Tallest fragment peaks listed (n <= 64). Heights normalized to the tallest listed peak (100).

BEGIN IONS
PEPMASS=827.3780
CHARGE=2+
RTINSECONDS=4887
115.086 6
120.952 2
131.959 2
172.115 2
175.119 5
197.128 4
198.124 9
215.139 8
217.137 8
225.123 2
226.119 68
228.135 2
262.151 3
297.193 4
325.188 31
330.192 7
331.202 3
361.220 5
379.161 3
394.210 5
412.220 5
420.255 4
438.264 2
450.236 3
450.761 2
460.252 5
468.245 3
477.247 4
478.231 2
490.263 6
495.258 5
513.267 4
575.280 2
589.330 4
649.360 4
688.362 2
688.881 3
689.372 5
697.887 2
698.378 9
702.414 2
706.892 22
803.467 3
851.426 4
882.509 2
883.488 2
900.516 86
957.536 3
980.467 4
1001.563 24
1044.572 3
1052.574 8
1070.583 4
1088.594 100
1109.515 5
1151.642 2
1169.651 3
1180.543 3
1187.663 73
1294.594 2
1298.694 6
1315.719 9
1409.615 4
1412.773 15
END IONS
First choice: MIDNAEEYLDEGVR (probable)
Mods: none
Mass error: +3.8 ppm
Backbone bonds with an ion: 10 of 13
Protein's organism: Mycobacterium tuberculosis
Neutral mass: 1652.741 Da
Order taken from the database: M1-I2, E11-V13
Labelled peaks: y1+ at 175.119; a2+ at 217.137; y4+ at 460.252; y5+ at 575.280; y6+ at 688.362; y7+ at 851.426; y8+ at 980.467; y9+ at 1109.515; y10+ at 1180.543; y11+ at 1294.594; y12+ at 1409.615

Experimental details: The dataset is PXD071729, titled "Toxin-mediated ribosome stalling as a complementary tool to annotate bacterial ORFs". Sample species: Mycobacterium tuberculosis H37Rv. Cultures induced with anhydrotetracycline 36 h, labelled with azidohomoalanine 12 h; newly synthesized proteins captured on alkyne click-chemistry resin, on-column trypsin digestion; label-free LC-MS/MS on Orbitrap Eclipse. Proteolytic enzyme: trypsin. Tandem mass spectra were obtained on Orbitrap Eclipse.